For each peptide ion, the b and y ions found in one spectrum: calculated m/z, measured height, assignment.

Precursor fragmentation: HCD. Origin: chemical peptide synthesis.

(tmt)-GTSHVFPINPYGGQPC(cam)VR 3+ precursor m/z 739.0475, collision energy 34
175.119=0.060 (y1)
274.187=0.050 (y2)
306.669=1.000 (b4²⁺)
356.203=0.790 (b5²⁺)
388.239=0.030 (b2)
429.737=0.530 (b6²⁺)
475.271=0.140 (b3)
478.264=0.120 (b7²⁺)
517.248=0.110 (y9²⁺)
531.271=0.190 (y4)
534.806=0.070 (b8²⁺)
574.269=0.040 (y10²⁺)
591.827=0.090 (b9²⁺)
612.330=0.620 (b4)
640.353=0.020 (b10²⁺)
659.329=0.030 (y5)
679.338=0.050 (y12²⁺)
711.399=0.510 (b5)
716.351=0.080 (y6)
752.872=0.050 (y13²⁺)
773.372=0.350 (y7)
858.467=0.500 (b6)
936.436=0.140 (y8)
1033.488=0.770 (y9)
1068.604=0.040 (b8)
1147.531=0.360 (y10)
1182.647=0.040 (b9)
1260.615=0.070 (y11)
1357.668=0.220 (y12)

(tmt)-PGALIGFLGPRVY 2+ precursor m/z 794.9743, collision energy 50
182.081=0.050 (y1)
327.223=0.030 (b1)
384.244=0.580 (b2)
437.251=0.020 (y3)
455.282=1.000 (b3)
534.303=0.080 (y4)
568.366=0.770 (b4)
591.325=0.100 (y5)
681.450=0.240 (b5)
704.409=0.060 (y6)
738.471=0.460 (b6)
885.540=0.090 (b7)
908.499=0.030 (y8)
998.624=0.020 (b8)
1021.583=0.020 (y9)
1055.645=0.020 (b9)
1134.667=0.020 (y10)
1262.726=0.010 (y12)

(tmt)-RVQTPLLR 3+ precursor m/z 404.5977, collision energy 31
175.119=0.796 (y1)
193.639=0.130 (b1²⁺)
243.174=0.019 (b2²⁺)
249.674=0.241 (y4²⁺)
288.203=0.148 (y2)
307.203=0.056 (b3²⁺)
357.727=0.296 (b4²⁺)
401.287=0.167 (y3)
406.253=0.093 (b5²⁺)
462.795=0.907 (b6²⁺)
485.340=0.167 (b2)
498.340=1.000 (y4)
519.337=0.370 (b7²⁺)
599.388=0.130 (y5)
714.446=0.019 (b4)
727.446=0.037 (y6)
826.515=0.056 (y7)
924.583=0.111 (b6)

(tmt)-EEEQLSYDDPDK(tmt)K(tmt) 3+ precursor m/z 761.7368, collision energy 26
359.213=0.010 (b1)
367.270=0.210 (y2²⁺)
376.276=0.010 (y1)
473.310=1.000 (y4²⁺)
488.255=0.020 (b2)
530.824=0.180 (y5²⁺)
588.337=0.010 (y6²⁺)
617.298=0.020 (b3)
669.869=0.010 (y7²⁺)
713.385=0.020 (y8²⁺)
745.357=0.020 (b4)
769.927=0.010 (y9²⁺)
833.956=0.010 (y10²⁺)
858.441=0.020 (b5)
898.478=0.020 (y11²⁺)
945.613=0.010 (y4)
954.467=0.010 (b12²⁺)
962.999=0.020 (y12²⁺)
1223.563=0.070 (b8)
1338.590=0.280 (b9)
1550.670=0.040 (b11)

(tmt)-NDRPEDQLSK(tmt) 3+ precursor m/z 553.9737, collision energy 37
308.174=0.180 (b3²⁺)
344.213=0.040 (b1)
376.276=0.240 (y1)
421.222=0.110 (b5²⁺)
459.240=0.200 (b2)
463.308=0.520 (y2)
478.735=1.000 (b6²⁺)
523.290=0.050 (y7²⁺)
542.765=0.130 (b7²⁺)
576.392=0.230 (y3)
599.307=0.140 (b8²⁺)
601.341=0.180 (y8²⁺)
615.341=0.020 (b3)
642.823=0.050 (b9²⁺)
658.854=0.030 (y9²⁺)
704.450=0.400 (y4)
819.477=0.090 (y5)
956.464=0.080 (b6)
1045.573=0.140 (y7)
1084.522=0.030 (b7)

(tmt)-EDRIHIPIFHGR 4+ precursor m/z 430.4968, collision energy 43
175.119=0.270 (y1)
185.103=0.110 (y3²⁺)
232.140=0.300 (y2)
258.638=0.020 (y4²⁺)
294.166=0.010 (b5³⁺)
315.180=0.020 (y5²⁺)
315.674=0.350 (b3²⁺)
359.213=0.080 (b1)
369.199=0.300 (y3)
372.216=0.080 (b4²⁺)
440.746=1.000 (b5²⁺)
474.240=0.110 (b2)
488.777=0.010 (y8²⁺)
497.288=0.140 (b6²⁺)
516.268=0.300 (y4)
545.319=0.010 (y9²⁺)
545.814=0.080 (b7²⁺)
602.356=0.020 (b8²⁺)
629.352=0.060 (y5)
630.341=0.050 (b3)
726.405=0.150 (y6)
743.425=0.040 (b4)
744.420=0.010 (b10²⁺)
880.484=0.050 (b5)

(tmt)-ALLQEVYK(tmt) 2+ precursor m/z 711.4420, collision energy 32
301.207=0.980 (b1)
376.276=0.600 (y1)
414.291=1.000 (b2)
527.375=0.800 (b3)
539.339=0.750 (y2)
638.407=0.620 (y3)
655.434=0.500 (b4)
767.450=0.510 (y4)
784.477=0.610 (b5)
883.545=0.490 (b6)
895.509=0.660 (y5)
1008.593=0.450 (y6)
1046.608=0.200 (b7)
1121.677=0.380 (y7)

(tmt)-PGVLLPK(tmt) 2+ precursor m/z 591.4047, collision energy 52
327.223=0.010 (b1)
376.276=0.380 (y1)
384.244=0.780 (b2)
473.328=0.960 (y2)
483.313=1.000 (b3)
586.413=0.060 (y3)
596.397=0.430 (b4)
699.497=0.020 (y4)
709.481=0.050 (b5)

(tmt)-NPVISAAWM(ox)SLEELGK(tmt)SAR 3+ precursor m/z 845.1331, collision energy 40
175.119=0.310 (y1)
246.156=0.070 (y2)
344.213=1.000 (b1)
430.779=0.170 (y6²⁺)
441.266=0.160 (b2)
495.301=0.090 (y7²⁺)
540.334=0.430 (b3)
616.364=0.130 (y9²⁺)
653.418=0.320 (b4)
659.880=0.100 (y10²⁺)
740.450=0.240 (b5)
747.467=0.130 (y5)
811.488=0.270 (b6)
860.552=0.090 (y6)
882.525=0.620 (b7)
989.594=0.180 (y7)
1068.604=0.070 (b8)
1118.637=0.240 (y8)
1231.721=0.080 (y9)
1318.753=0.210 (y10)

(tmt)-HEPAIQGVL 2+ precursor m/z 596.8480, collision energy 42
132.102=0.075 (y1)
231.170=0.075 (y2)
332.684=0.881 (b4²⁺)
367.229=0.441 (b1)
389.226=0.075 (b5²⁺)
453.256=0.043 (b6²⁺)
481.766=0.054 (b7²⁺)
496.272=1.000 (b2)
593.324=0.107 (b3)
664.362=0.914 (b4)
777.446=0.247 (b5)
905.504=0.043 (b6)
962.526=0.054 (b7)

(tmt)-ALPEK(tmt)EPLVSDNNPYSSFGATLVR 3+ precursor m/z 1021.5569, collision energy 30
175.119=0.470 (y1)
301.207=0.580 (b1)
387.271=0.100 (y3)
414.291=0.800 (b2)
488.319=0.100 (y4)
559.356=0.090 (y5)
563.847=0.690 (b6²⁺)
599.317=0.120 (y11²⁺)
612.374=0.230 (b7²⁺)
616.378=0.120 (y6)
640.387=0.160 (b4)
668.916=0.800 (b8²⁺)
718.450=0.820 (b9²⁺)
761.966=0.140 (b10²⁺)
763.446=0.230 (y7)
819.479=0.760 (b11²⁺)
850.478=0.270 (y8)
876.501=0.360 (b12²⁺)
933.522=0.930 (b13²⁺)
937.510=0.420 (y9)
968.992=0.160 (y18²⁺)
1100.573=0.210 (y10)
1126.687=0.230 (b6)
1197.626=1.000 (y11)
1311.669=0.210 (y12)
1325.190=0.470 (y22²⁺)
1381.732=0.210 (y23²⁺)
1425.712=0.540 (y13)
1444.776=0.220 (b23²⁺)
1627.771=0.370 (y15)
1936.976=0.150 (y18)